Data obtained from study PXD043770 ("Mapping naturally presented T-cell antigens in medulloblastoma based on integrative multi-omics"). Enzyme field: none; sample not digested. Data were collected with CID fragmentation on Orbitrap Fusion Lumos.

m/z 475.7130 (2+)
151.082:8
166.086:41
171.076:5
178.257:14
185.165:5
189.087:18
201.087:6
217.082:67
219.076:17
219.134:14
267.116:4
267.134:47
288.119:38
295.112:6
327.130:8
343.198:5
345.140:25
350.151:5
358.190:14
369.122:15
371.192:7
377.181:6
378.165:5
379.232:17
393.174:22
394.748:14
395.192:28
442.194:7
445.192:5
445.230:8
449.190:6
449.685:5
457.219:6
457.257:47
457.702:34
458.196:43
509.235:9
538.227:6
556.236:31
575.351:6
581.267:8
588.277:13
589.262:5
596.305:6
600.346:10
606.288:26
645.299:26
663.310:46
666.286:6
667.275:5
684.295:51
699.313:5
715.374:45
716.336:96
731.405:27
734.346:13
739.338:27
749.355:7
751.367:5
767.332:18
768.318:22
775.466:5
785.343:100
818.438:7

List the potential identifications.
SEAGPNQTF [very high]

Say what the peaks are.
166.09 is y1, 189.09 is a2, 201.09 is int EA, 217.08 is b2, 267.13 is y2, 288.12 is b3, 327.13 is b4-H2O, 345.14 is b4, 377.18 is y3-H2O, 378.17 is y3-NH3, 395.19 is y3, 442.19 is b5, 509.24 is y4, 538.23 is b6-H2O, 556.24 is b6, 588.28 is y5-H2O, 589.26 is y5-NH3, 606.29 is y5, 645.30 is y6-H2O, 663.31 is y6, 666.29 is b7-H2O, 667.28 is b7-NH3, 684.30 is b7, 716.34 is y7-H2O, 734.35 is y7, 767.33 is b8-H2O, 768.32 is b8-NH3, 785.34 is b8